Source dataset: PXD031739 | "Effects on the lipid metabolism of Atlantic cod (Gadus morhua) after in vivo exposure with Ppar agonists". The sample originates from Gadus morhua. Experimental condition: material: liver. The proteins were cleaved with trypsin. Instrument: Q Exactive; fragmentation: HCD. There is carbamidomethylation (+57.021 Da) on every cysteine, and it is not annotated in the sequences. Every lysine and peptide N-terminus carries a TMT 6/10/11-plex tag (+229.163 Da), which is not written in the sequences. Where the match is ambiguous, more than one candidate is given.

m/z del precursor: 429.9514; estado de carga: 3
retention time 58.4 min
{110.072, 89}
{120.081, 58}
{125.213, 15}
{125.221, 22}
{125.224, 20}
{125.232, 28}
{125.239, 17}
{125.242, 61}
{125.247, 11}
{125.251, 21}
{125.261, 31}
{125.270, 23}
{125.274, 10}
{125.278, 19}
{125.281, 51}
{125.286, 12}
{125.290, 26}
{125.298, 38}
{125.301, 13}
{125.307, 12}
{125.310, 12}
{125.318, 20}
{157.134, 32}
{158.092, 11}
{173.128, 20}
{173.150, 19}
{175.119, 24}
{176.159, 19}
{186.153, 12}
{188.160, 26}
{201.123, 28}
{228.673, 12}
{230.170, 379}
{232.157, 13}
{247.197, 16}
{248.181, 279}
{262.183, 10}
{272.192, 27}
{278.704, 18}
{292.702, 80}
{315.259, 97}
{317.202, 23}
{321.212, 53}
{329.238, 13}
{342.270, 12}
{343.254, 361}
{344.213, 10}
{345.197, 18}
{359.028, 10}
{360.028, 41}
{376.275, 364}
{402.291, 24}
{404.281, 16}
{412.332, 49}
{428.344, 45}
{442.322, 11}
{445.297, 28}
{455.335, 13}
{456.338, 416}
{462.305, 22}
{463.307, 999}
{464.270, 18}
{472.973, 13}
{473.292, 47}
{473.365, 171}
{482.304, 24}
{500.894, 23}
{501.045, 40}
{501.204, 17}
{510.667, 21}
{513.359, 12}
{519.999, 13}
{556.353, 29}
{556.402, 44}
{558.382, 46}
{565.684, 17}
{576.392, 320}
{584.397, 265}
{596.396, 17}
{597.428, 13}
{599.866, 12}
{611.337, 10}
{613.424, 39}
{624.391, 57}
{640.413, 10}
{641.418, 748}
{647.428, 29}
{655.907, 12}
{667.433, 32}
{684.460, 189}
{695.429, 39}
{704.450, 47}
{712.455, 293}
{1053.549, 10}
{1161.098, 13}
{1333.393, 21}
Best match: LLQGALSK
Chance of being right: 0.99
Other candidates: -
PTMs: only the fixed ones
Elemental formula: C53[13C]8H108N12[15N]2O15
Calculated mass: 1286.8328 Da
Share of listed intensity explained: 70%
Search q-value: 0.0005
Source protein: Fibrinogen beta chain (fgb, A0A8C5FEF8)
Position in protein: 201-208
Ions assigned: 376.28 y1+ | 463.31 y2+ | 232.16 y2++ | 576.39 y3+ | 647.43 y4+ | 704.45 y5+ | 343.25 b1+ | 456.34 b2+ | 584.40 b3+ | 641.42 b4+ | 712.46 b5+ | 445.30 y2-H2O+ | 558.38 y3-H2O+ | 344.21 y5-NH3++ | 624.39 b4-NH3+ | 695.43 b5-NH3+ | 315.26 a1+ | 428.34 a2+ | 556.40 a3+ | 613.42 a4+ | 684.46 a5+ | 173.13 int LS-CO | 201.12 int LS | 230.17 tag ion